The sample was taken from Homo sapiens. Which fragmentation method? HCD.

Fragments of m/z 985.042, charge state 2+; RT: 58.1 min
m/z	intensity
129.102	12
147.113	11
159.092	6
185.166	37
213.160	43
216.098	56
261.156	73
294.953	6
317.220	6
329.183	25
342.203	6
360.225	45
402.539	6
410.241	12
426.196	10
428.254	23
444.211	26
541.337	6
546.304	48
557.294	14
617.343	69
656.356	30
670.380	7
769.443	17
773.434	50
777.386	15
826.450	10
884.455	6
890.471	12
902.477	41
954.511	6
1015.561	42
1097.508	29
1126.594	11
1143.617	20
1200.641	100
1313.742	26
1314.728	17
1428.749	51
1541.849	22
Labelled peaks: y1-H2O 129.102, y1 147.113, immonium W 159.092, a2 185.166, b2 213.160, internal SQ 216.098, y2 261.156, internal SQL 329.183, internal LDL 342.203, y3 360.225, b4-H2O 410.241, b4 428.254, internal SQLD 444.211, b5 541.337, y4 546.304, y5 617.343, b6 656.356, b7 769.443, y7 773.434, y15-H2O^2 826.450, y8 902.477, y9 1015.561, y10-NH3 1126.594, y10 1143.617, y11 1200.641, y13 1428.749, y14 1541.849
Assignment: LVSQLDLGQLEGVAWVNK
Estimated confidence: 0.99
Next best: n/a
Molecular formula: C89H145N23O27 | Calculated mass: 1968.0680 Da | Taxon: Homo sapiens